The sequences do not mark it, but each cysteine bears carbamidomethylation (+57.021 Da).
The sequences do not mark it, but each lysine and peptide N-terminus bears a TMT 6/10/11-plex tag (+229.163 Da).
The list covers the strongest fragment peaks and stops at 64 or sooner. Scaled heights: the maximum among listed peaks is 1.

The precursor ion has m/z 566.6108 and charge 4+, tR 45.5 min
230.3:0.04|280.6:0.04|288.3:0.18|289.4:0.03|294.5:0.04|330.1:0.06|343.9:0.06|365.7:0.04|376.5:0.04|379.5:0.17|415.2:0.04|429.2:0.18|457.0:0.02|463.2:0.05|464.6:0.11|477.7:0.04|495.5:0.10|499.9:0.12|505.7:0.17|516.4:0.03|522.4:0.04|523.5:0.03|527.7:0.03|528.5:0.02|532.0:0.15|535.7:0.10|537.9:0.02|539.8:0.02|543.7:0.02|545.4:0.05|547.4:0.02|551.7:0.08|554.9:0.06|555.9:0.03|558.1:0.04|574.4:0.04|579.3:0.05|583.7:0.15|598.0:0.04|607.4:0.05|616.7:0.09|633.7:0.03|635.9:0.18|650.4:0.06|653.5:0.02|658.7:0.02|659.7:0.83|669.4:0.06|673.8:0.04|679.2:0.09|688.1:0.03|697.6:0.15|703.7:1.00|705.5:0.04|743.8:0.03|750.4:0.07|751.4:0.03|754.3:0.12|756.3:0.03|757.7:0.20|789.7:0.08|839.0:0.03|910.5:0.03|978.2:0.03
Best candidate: KVAVAAASKPHVEIR
Probability: 99%
Elemental formula: C94[13C]12H182N25[15N]3O25 | Theoretical neutral mass: 2262.4145 Da | Precursor mass error: -0.2 ppm | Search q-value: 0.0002 | Source protein: Cellular retinoic acid-binding protein 1 (CRABP1, P29762) | Location: 31-45 | Organism: Homo sapiens | Observed mass: 2262.414 Da
What each peak is:
mz,ion
659.7,b13(3+)
757.7,b3 or b9(2+)
429.2,b4(2+)
288.3,y2
505.7,b9(3+)
379.5,b3(2+)
583.7,b11(3+)
754.3,y12(2+)
499.9,b6(2+)
464.6,b5(2+)
535.7,b7(2+)
616.7,b12(3+)
789.7,y13(2+)
598.0,y8(2+)
516.4,y4
633.7,y9(2+)
653.5,y5

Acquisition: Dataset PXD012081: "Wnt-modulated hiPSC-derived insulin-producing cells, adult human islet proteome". Sample species: Homo sapiens. Proteins were cut into peptides with trypsin. Peptides were fragmented with CID and the spectra were recorded on Orbitrap Fusion. Fragment tolerance: 0.5 m/z.